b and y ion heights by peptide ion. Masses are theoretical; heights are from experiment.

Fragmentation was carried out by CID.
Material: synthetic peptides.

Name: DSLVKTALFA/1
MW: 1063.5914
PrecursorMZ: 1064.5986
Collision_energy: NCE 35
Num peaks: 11
316.150 2 b3
415.219 9 b4
543.314 12 b5
644.361 9 b6
650.387 10 y6
715.398 17 b7
749.456 3 y7
828.483 62 b8
862.540 3 y8
949.572 14 y9
975.551 100 b9

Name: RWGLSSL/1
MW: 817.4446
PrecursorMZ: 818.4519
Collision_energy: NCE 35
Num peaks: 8
306.166 2 y3
343.188 26 b2
400.209 6 b3
419.250 3 y4
513.293 19 b4
600.325 31 b5
662.351 26 y6
687.357 100 b6

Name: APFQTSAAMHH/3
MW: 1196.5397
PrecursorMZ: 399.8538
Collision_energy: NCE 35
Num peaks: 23
156.077 34 y1
169.097 16 b2
212.592 6 y3(2+)
248.110 34 y4(2+)
283.629 22 y5(2+)
293.136 12 y2
316.166 12 b3
327.145 12 y6(2+)
377.669 16 y7(2+)
424.176 47 y3
441.698 9 y8(2+)
444.224 9 b4
495.213 75 y4
515.232 100 y9(2+)
521.742 22 b10(2+)
545.272 12 b5
563.759 62 y10(2+)
566.250 44 y5
632.304 12 b6
653.282 9 y6
703.341 22 b7
754.330 9 y7
774.378 6 b8

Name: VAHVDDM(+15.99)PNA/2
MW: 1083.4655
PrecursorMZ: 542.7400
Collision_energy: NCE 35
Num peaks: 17
204.098 2 y2
301.151 44 y3
308.172 4 b3
392.668 3 b7(2+)
407.240 5 b4
441.195 5 b8(2+)
448.186 7 y4
457.687 3 y8(2+)
493.206 4 y9(2+)
498.216 71 b9(2+)
522.267 4 b5
563.213 2 y5
637.294 9 b6
678.240 4 y6
777.308 2 y7
784.329 100 b7
881.382 6 b8

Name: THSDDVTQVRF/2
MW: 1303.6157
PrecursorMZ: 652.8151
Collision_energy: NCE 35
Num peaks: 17
239.114 40 b2
278.604 3 b5(2+)
322.187 11 y2
326.146 7 b3
421.256 8 y3
441.173 4 b4
549.314 9 y4
556.200 11 b5
570.276 44 b10(2+)
602.291 24 y10(2+)
749.430 18 y6
756.316 2 b7
864.457 13 y7
884.374 4 b8
979.484 24 y8
983.443 9 b9
1066.516 100 y9

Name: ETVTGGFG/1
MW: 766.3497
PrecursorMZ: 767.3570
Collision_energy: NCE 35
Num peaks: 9
280.129 2 y3
337.151 4 y4
431.214 11 b4
438.198 49 y5
488.235 6 b5
537.267 17 y6
545.257 28 b6
638.314 2 y7
692.325 100 b7

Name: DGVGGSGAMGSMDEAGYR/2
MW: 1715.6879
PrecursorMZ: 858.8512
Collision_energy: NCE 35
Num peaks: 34
272.124 1 b3
329.146 2 b4
338.182 3 y2
386.167 2 b5
395.204 14 y3
466.241 14 y4
473.199 4 b6
530.221 2 b7
595.283 12 y5
601.258 11 b8
666.271 2 y13(2+)
694.782 8 y14(2+)
710.310 18 y6
723.293 44 y15(2+)
732.298 18 b9
772.827 10 y16(2+)
789.320 7 b10
801.338 11 y17(2+)
841.351 34 y7
876.352 3 b11
928.383 23 y8
985.404 100 y9
1007.392 3 b12
1116.445 63 y10
1122.419 7 b13
1187.482 12 y11
1244.503 27 y12
1251.462 7 b14
1322.499 9 b15
1331.536 10 y13
1379.520 2 b16
1388.557 7 y14
1445.578 9 y15
1542.583 6 b17

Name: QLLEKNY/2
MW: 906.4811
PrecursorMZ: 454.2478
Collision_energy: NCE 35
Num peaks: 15
182.081 25 y1
242.150 33 b2
277.134 2 y4(2+)
296.124 14 y2
333.676 51 y5(2+)
355.234 19 b3
363.711 5 b6(2+)
390.219 4 y6(2+)
424.219 100 y3
484.277 4 b4
553.262 67 y4
612.372 9 b5
666.346 68 y5
726.414 7 b6
779.430 1 y6

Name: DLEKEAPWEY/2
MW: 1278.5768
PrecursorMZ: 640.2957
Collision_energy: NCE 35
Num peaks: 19
182.081 2 y1
229.118 4 b2
311.124 4 y2
358.161 4 b3
485.237 6 b8(2+)
486.256 2 b4
497.203 3 y3
526.240 2 y8(2+)
549.759 48 b9(2+)
594.256 87 y4
615.298 9 b5
665.293 8 y5
686.336 100 b6
783.388 4 b7
794.336 2 y6
922.430 7 y7
969.468 18 b8
1051.473 8 y8
1098.510 21 b9

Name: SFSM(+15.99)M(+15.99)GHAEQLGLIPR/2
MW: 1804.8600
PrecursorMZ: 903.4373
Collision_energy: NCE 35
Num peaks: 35
272.172 31 y2
322.140 2 b3
385.256 28 y3
441.168 3 b8(2+)
469.175 2 b4
498.340 12 y4
498.795 1 y9(2+)
555.361 55 y5
616.211 2 b5
626.260 3 b11(2+)
668.445 37 y6
669.353 19 y12(2+)
673.232 5 b6
711.313 6 b13(2+)
742.871 6 y13(2+)
767.855 4 b14(2+)
786.387 71 y14(2+)
796.504 49 y7
810.291 25 b7
816.381 5 b15(2+)
859.921 13 y15(2+)
881.328 31 b8
925.547 40 y8
996.584 66 y9
1010.371 26 b9
1133.643 31 y10
1138.429 16 b10
1190.664 34 y11
1251.513 18 b11
1308.535 11 b12
1337.699 16 y12
1421.619 31 b13
1484.735 2 y13
1534.703 100 b14
1631.756 5 b15

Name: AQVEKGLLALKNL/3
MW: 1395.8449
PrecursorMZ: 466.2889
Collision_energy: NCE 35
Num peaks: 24
200.103 13 b2
279.684 4 y5(2+)
299.171 2 b3
336.226 4 y6(2+)
363.711 2 b7(2+)
374.240 6 y3
392.768 3 y7(2+)
420.253 10 b8(2+)
421.279 3 y8(2+)
428.214 3 b4
455.771 10 b9(2+)
485.326 1 y9(2+)
487.324 10 y4
512.313 4 b10(2+)
549.848 6 y10(2+)
558.361 14 y5
576.361 2 b11(2+)
599.382 100 y11(2+)
613.330 3 b6
633.382 13 b12(2+)
663.411 19 y12(2+)
671.445 5 y6
726.414 7 b7
839.499 3 b8

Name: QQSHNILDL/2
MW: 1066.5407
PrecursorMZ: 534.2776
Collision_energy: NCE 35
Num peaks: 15
247.129 37 y2
257.124 2 b2
354.675 9 b6(2+)
360.213 13 y3
411.217 13 b7(2+)
468.730 100 b8(2+)
470.248 1 y8(2+)
473.297 2 y4
481.215 2 b4
587.340 2 y5
595.258 2 b5
708.342 19 b6
811.431 4 y7
821.426 38 b7
936.453 5 b8